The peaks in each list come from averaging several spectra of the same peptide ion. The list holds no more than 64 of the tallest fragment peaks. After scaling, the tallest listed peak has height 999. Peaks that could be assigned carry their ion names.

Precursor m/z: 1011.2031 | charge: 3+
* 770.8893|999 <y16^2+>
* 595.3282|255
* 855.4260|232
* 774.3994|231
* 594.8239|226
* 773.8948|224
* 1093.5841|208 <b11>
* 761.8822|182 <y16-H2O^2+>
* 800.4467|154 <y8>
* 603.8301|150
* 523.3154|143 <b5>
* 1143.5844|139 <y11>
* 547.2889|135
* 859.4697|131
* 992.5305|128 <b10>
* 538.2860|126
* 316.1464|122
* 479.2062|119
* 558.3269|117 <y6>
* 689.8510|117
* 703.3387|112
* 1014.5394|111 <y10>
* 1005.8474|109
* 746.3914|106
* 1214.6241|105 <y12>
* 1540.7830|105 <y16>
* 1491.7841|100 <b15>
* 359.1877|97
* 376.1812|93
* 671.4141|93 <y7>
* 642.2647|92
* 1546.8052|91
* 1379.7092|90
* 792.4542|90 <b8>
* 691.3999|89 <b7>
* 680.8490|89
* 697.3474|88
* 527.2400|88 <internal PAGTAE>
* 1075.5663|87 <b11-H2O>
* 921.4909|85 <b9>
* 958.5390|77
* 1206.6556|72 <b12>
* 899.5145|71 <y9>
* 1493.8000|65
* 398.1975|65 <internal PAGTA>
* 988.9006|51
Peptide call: LPVVNPATEATIGDIPAGTAEDVEIAVAAAR
Posterior probability: 0.99
Modifications: none
Monoisotopic mass: 3030.5873 Da
Intensity explained: 50%
Backbone bonds with an ion: 15 of 30
Species: Zea mays
Order not fixed by the main ion series: L1-N5, P6-A7, G13-I15, P16-T19, A26-R31

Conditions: The biological source of the sample is Zea mays. Acquired with CID fragmentation.